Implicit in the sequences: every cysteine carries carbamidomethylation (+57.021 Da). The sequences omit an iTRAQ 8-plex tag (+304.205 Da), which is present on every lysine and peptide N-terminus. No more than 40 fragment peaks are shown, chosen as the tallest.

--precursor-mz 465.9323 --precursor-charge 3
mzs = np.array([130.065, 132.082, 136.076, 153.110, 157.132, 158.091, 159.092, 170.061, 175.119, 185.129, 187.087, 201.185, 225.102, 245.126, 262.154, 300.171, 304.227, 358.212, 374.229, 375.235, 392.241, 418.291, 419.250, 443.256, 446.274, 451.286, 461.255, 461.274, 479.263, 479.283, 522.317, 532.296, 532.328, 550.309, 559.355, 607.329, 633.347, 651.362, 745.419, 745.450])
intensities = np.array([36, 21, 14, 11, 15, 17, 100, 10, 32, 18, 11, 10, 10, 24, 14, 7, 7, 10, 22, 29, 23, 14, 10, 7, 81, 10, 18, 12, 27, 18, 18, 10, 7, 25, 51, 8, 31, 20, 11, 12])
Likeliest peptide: SSATWLALSR
Match confidence: 99%
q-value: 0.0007
Source protein: Sodium/potassium-transporting ATPase subunit alpha (ATP1A1, A0ABI8A2Q4)
Location: 444-453
Precursor neutral mass: 1394.775 Da
Residues whose order the peaks leave open: none
Marked peaks: 175.12 (y1); 262.15 (y2); 375.24 (y3); 446.27 (y4); 559.36 (y5); 745.45 (y6); 392.24 (b1); 479.28 (b2); 550.31 (b3); 651.36 (b4); 158.09 (y1-NH3); 245.13 (y2-NH3); 358.21 (y3-NH3); 461.27 (b2-H2O); 532.30 (b3-H2O); 633.35 (b4-H2O); 451.29 (a2); 522.32 (a3); 157.13 (internal LA-CO); 185.13 (internal LA); 300.17 (internal WL); 159.09 (W immonium)

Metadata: The sample material stems from Felis catus. Sample details: time: 7 days post-infection. Digest: trypsin. Acquired on TripleTOF 5600.